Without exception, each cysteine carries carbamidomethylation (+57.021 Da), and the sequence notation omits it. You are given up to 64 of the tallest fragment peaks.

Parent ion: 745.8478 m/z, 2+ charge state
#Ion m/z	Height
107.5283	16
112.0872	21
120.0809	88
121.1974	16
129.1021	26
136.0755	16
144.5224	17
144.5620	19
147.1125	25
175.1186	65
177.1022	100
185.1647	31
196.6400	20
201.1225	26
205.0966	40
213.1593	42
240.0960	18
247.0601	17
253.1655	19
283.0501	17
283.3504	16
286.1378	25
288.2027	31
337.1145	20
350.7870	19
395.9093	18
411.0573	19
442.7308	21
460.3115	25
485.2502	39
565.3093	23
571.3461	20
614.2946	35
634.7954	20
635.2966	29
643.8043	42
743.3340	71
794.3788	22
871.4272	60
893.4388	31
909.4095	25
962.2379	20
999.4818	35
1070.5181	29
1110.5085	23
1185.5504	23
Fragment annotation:
y1+	175.12
y3+	485.25
y4+	614.29
y5+	743.33
y6+	871.43
y7+	999.48
y8+	1070.52
y9+	1185.55
y10++	643.80
b2+	205.10
y10-H2O++	634.80
y10-NH3++	635.30
a2+	177.10
immonium R-NH3	112.09
immonium F	120.08
immonium Y	136.08
Leading candidate: GFTDAQKEEYFR
Confidence in the match: high
Not ruled out: none
Modifications: none
Elemental formula: C67H95N17O22
Mass error: -1.8 ppm
Share of listed intensity explained: 52%
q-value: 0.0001
Measured neutral mass: 1489.681 Da

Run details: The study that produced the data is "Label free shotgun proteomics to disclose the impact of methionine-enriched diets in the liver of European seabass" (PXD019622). Source organism: Dicentrarchus labrax. The sample: material: liver; time: 85 days of feeding. The protease here was trypsin. Instrument used: Q Exactive.